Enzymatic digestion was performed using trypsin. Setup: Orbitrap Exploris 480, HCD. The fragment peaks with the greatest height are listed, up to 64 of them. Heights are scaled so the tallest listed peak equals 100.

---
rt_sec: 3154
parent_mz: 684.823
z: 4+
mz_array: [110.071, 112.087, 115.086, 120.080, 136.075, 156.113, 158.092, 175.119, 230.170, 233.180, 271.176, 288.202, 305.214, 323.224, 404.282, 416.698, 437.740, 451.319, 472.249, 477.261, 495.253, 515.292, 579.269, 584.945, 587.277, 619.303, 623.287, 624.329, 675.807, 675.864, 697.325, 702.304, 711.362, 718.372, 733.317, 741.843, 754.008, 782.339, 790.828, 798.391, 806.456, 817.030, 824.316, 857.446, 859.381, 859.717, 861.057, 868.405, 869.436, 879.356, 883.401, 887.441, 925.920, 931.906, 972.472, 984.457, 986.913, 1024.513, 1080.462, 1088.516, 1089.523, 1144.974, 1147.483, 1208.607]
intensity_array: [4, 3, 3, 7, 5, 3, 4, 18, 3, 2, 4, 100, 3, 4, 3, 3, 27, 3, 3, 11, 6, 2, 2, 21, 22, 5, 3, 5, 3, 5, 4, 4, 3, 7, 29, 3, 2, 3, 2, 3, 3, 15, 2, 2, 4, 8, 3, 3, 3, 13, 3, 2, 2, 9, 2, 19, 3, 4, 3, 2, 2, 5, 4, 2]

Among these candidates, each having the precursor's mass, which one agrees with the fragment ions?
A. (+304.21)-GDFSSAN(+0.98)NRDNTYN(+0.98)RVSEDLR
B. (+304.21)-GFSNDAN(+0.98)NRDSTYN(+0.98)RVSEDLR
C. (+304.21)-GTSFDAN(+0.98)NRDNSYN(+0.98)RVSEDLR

A fits best. Matched b and y ions per candidate: 18 for A, 8 for B and 8 for C.

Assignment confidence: 0.95
Peaks accounted for: 175.119 (y1), 288.202 (y2), 619.303 (y5), 718.372 (y6), 437.740 (y7(2+)), 495.253 (y8(2+)), 741.843 (y12(2+)), 584.945 (y14(3+)), 623.287 (y15(3+)), 754.008 (y19(3+)), 477.261 (b2), 624.329 (b3), 711.362 (b4), 798.391 (b5), 869.436 (b6), 984.457 (b7), 931.906 (b14(2+)), 817.030 (b19(3+)), 158.092 (y1-NH3), 271.176 (y2-NH3), 857.446 (y7-NH3), 972.472 (y8-NH3), 868.405 (y14-NH3(2+)), 925.920 (y15-NH3(2+)), 472.249 (internal RVSE), 112.087 (imm(R-NH3)), 120.080 (imm(F)), 136.075 (imm(Y)), 305.214 (whole tag)